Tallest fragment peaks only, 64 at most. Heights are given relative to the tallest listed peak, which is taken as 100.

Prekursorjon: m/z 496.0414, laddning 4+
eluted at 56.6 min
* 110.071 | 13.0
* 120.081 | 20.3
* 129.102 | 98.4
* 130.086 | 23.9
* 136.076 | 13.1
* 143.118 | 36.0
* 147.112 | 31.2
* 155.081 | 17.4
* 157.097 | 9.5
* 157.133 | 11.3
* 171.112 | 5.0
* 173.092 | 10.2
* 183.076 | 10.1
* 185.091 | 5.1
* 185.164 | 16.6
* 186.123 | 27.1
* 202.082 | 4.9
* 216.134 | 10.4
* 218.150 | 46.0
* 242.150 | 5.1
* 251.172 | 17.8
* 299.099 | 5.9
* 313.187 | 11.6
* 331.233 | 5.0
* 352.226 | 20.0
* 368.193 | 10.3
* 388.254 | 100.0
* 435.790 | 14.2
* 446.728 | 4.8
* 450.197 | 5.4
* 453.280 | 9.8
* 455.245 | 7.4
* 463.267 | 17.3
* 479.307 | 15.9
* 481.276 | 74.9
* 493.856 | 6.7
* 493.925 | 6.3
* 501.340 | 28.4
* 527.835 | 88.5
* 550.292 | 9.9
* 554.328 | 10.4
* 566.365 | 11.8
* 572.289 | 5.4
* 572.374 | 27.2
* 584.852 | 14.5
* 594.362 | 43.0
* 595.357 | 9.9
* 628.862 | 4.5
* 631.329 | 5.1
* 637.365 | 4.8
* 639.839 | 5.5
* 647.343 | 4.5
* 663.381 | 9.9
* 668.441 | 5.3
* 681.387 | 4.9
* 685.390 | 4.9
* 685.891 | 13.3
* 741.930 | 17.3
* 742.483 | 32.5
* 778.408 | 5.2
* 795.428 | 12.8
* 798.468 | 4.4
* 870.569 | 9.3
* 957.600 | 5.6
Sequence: EAGKILSNNPSKGLALGIAK (prob. 0.99)
PTMs: none
Chemical formula: C87H153N25O27
Monoisotopic mass: 1980.1368 Da
Cleavages seen: 15 of 19
Protein: Glutathione synthetase (GSS, P48637)
Protein positions: 175-194
Order taken from the database: E1-A2, G3-K4, S7-N8, G13-L14
Fragment assignments:
- y4, 388.254
- y1-H2O, 129.102
- y11²⁺, 527.835
- b5-H2O, 481.276
- y2, 218.150
- y18³⁺, 594.362
- internal-GL-CO, 143.118
- y8, 742.483
- y1, 147.112
- y5, 501.340
- y6, 572.374
- internal-GK, 186.123
- y1-NH3, 130.086
- y11³⁺, 352.226
- y5²⁺, 251.172
- y15²⁺, 741.930
- y10²⁺, 479.307
- y12²⁺, 584.852
- y9²⁺, 435.790
- b8-H2O, 795.428
- internal-PSK, 313.187
- internal-SK, 216.134
- internal-PSKGLA, 554.328
- b4-H2O, 368.193
- a2, 173.092
- b2-H2O, 183.076
- y9, 870.569
- b9-H2O²⁺, 455.245
- y10, 957.600
- b13-H2O²⁺, 639.839
- y7-NH3, 668.441
- internal-GLA, 242.150
- b4-NH3²⁺, 185.091
- y3, 331.233
- internal-GL, 171.112
- b7-H2O, 681.387
- y14²⁺, 685.390
- internal-SN, 202.082
- y16²⁺, 798.468

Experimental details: The sample originates from Homo sapiens. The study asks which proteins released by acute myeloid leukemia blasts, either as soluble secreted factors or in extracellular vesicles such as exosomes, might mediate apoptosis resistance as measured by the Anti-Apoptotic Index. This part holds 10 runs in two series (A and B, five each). Recorded for this sample: clinical group: acute myeloid leukemia; method: Q Exactive LC-MS/MS. The digestion used trypsin. Fragmentation = HCD.